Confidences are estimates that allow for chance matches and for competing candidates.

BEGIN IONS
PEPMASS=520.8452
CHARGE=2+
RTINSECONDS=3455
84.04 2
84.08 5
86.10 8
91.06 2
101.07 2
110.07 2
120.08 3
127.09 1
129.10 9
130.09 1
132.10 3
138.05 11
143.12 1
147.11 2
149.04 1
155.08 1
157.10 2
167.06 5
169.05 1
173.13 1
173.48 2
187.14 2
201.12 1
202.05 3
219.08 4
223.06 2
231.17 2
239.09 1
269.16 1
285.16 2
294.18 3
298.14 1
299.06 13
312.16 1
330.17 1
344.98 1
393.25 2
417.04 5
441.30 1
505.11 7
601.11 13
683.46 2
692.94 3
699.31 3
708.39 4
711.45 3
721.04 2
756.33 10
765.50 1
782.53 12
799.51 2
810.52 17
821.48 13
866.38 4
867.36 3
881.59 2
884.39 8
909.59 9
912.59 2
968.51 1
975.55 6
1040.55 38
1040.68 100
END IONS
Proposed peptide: KLLREAVVL, 85%
Molecular formula: C48H89N13O12 | Theoretical neutral mass: 1039.6754 Da | Error: +0.5 ppm | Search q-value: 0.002 | Taxon: Homo sapiens
Peak identities: Imm-E-18 (84.04) | Imm-K-17 (84.08) | Imm-L/I (86.10) | y1 (132.10) | y2 (231.17) | a6 (683.46) | b6 (711.45) | a7 (782.53) | y7 (799.51) | b7 (810.52) | a8 (881.59) | b8 (909.59) | y8 (912.59) | prec (1040.68)
Probably co-isolated: AM[Oxidation]LDTVVFK/2 at m/z 520.28, with y1 (147.11) | b2 (219.08) | y2 (294.18) | y3 (393.25) | y6 (708.39) | y7 (821.48) | y8 (968.51)

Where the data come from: The sample was obtained from Homo sapiens. Sample details: run type: fraction series; strain: SK-N-MC expressing HLA-A*02:01; material: cells; health: Ewing sarcoma; treatment: untreated; extract: HLA class I peptides (bb7.2 immunoprecipitation); fraction: 3. Peptides analyzed as is, no protease digest. Recorded on Orbitrap Fusion.